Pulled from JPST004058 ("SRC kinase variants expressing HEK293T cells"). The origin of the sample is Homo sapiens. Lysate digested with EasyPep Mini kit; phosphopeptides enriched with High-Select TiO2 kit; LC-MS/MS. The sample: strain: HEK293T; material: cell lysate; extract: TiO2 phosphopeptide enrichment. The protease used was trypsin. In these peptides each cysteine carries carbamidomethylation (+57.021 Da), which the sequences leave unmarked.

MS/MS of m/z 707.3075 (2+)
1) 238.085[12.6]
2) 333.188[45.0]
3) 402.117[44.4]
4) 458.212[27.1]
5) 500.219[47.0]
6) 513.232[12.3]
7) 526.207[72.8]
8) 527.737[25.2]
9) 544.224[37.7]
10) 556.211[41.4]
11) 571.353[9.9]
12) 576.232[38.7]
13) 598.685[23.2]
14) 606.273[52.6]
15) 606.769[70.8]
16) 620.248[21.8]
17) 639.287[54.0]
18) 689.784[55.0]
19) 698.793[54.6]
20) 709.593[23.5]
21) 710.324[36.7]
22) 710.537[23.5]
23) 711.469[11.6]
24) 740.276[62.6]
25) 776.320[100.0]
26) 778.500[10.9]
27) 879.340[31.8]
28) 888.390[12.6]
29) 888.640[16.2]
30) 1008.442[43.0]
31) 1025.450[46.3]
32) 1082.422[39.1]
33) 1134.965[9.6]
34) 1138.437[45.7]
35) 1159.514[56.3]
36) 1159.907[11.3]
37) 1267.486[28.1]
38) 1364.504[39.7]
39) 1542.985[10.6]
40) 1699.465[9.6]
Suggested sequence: AMGEHLAQY[Phospho]WK (0.99)
Formula: C61H89N16O19PS
Mass error: +4.0 ppm
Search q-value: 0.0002
Taxon: Homo sapiens
Precursor neutral mass: 1412.600 Da
Order not shown by the fragments: A1-M2, G3-E4
Peaks accounted for: 333.188 y2 | 513.232 y7²⁺ | 526.207 b5 | 556.211 int LAQY[Phospho] | 576.232 y3 | 606.273 y9²⁺ | 606.769 y9²⁺ iso1 | 639.287 b6 | 698.793 precursor-NH3²⁺ | 710.324 b7 | 888.390 y6 | 1008.442 y7-NH3 | 1025.450 y7 | 1267.486 b10